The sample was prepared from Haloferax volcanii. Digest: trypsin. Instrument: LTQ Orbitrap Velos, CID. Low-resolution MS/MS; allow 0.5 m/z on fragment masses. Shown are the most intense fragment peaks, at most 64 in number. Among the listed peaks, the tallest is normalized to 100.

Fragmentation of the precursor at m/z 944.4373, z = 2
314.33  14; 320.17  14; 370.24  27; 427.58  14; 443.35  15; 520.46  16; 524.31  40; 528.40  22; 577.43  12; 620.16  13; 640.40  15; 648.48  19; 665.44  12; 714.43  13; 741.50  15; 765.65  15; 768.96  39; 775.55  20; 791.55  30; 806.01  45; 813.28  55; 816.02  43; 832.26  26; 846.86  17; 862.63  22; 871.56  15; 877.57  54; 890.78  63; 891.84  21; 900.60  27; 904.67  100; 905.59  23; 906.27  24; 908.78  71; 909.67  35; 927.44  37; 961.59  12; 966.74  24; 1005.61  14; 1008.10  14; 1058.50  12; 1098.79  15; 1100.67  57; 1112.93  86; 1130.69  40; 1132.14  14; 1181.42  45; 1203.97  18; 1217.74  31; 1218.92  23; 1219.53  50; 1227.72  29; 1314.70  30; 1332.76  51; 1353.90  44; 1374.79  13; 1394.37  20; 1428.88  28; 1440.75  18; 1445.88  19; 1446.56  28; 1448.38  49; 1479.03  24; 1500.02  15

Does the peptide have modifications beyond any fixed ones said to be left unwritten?
Yes. Reportable: oxidation on M14.

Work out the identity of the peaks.
520.46 = y4, 577.43 = y5, 904.67 = y8, 1130.69 = y10, 1217.74 = y11, 1332.76 = y12, 1445.88 = y13, 314.33 = b3, 443.35 = b4, 1314.70 = y12-18, 1428.88 = y13-17, 966.74 = b9-18, 528.40 = a5, 905.59 = y8 13C, 1218.92 = y11 13C

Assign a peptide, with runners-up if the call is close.
EALEIDSPEPDDGM(ox)VVR (very high, 99%)

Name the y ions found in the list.
y4, y5, y8, y10, y11, y12 and y13.